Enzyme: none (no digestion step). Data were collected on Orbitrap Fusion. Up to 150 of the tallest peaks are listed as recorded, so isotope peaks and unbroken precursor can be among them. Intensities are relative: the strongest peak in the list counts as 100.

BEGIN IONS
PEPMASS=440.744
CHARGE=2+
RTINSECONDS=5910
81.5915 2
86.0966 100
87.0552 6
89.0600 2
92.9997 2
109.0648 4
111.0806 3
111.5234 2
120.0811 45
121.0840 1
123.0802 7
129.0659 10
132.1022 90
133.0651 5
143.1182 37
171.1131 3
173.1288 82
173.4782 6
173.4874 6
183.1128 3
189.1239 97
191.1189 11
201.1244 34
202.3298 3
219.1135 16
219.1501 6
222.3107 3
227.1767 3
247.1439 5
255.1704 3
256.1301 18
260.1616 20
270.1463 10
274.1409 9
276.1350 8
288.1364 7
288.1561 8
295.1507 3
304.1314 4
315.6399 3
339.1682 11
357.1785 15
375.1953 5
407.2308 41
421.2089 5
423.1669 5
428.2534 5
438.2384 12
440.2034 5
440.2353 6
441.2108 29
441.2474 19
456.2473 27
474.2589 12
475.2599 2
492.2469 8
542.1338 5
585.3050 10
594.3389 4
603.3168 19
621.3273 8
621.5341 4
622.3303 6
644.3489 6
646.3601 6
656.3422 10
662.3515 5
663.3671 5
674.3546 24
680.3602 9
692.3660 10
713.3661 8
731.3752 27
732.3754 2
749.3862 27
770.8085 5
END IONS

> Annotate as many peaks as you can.
132.1022 = y_1 +L; 189.1239 = y_2 +G; 260.1616 = y_3 +A; 407.2308 = y_4 +F; 680.3602 = y_7 +SSV; 201.1244 = b_2 +SL; 288.1561 = b_3 +S; 474.2589 = b_5 +SV; 621.3273 = b_6 +F; 692.3660 = b_7 +A; 749.3862 = b_8 +G; 171.1131 = y_2-H2O; 662.3515 = y_7-H2O; 183.1128 = b_2-H2O; 270.1463 = b_3-H2O; 357.1785 = b_4-H2O; 456.2473 = b_5-H2O; 603.3168 = b_6-H2O; 674.3546 = b_7-H2O; 731.3752 = b_8-H2O; 173.1288 = a_2; 129.0659 = internal-AG; 191.1189 = internal-FA-CO; 219.1135 = internal-FA; 219.1501 = internal-VF-CO; 247.1439 = internal-VF; 256.1301 = internal-SSV-H2O; 274.1409 = internal-SSV; 276.1350 = internal-FAG; 421.2089 = internal-SSVF; 86.0966 = immonium L/I; 120.0811 = immonium F; 121.0840 = immonium F isotope; 475.2599 = b_5 isotope; 622.3303 = b_6 isotope; 732.3754 = b_8-H2O isotope

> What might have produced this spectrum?
SLSSVFAGL
Confidence in the match: 99%
Competing matches: none found

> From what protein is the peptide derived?
Proline and serine-rich protein 1 (PROSER1, Q86XN7), residues 424 to 432.

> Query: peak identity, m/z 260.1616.
The signal at m/z 260.1616 corresponds to y_3, namely the last 3 residues (AGL), charge 1+.

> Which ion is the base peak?
The peak at m/z 86.0966 comes from immonium L/I, that is, the immonium ion of leucine or isoleucine.